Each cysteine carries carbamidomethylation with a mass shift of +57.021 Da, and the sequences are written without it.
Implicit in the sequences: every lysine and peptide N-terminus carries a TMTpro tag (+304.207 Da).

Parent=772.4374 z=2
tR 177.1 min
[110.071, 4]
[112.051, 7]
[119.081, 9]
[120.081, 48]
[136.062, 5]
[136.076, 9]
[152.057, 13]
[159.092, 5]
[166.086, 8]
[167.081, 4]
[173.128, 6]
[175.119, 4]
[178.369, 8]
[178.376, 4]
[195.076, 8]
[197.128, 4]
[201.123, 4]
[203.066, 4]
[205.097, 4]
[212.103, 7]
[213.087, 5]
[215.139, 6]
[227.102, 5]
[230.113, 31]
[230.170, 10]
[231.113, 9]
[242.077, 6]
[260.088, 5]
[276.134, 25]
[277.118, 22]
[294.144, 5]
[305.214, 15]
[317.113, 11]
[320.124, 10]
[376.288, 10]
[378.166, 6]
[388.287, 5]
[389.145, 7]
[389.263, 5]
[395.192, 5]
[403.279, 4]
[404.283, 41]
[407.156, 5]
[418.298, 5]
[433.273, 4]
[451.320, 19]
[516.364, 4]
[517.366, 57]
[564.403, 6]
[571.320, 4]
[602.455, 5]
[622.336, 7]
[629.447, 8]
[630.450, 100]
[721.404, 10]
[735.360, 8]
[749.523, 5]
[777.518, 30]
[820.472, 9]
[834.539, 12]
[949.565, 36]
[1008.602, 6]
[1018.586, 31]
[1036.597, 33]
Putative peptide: VLLFGDSITQF, confident
PTMs: only the fixed ones; Molecular formula: C67[13C]7H115N13[15N]2O20; Monoisotopic mass: 1542.8618 Da; Share of listed intensity explained: 73%; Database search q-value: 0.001; Source protein: Isoamyl acetate-hydrolyzing esterase 1 homolog (Iah1, Q9DB29); Order not shown by the fragments: none
Ions assigned: 120.081 imm. F, 166.086 y1, 173.128 internal SI-CO, 197.128 internal IT-H2O, 201.123 internal SI, 203.066 internal DS, 205.097 internal FG, 212.103 internal TQ-H2O, 215.139 internal IT, 230.113 internal TQ, 242.077 internal GDS-H2O, 260.088 internal GDS, 276.134 y2-H2O, 277.118 y2-NH3, 294.144 y2, 305.214 whole tag, 320.124 internal FGD, 376.288 a1, 378.166 y3-NH3, 395.192 y3, 404.283 b1, 407.156 internal FGDS, 517.366 b2, 602.455 a3, 630.450 b3, 749.523 a4, 777.518 b4, 834.539 b5, 949.565 b6, 1008.602 a7, 1018.586 b7-H2O, 1036.597 b7

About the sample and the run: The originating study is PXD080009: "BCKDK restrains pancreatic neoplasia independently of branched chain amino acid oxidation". The sample is from Mus musculus. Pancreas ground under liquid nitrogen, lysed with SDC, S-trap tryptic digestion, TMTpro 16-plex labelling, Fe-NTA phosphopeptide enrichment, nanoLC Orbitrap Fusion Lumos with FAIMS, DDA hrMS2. Protein digestion was performed with trypsin. MS/MS on Orbitrap Fusion Lumos, fragmentation by HCD.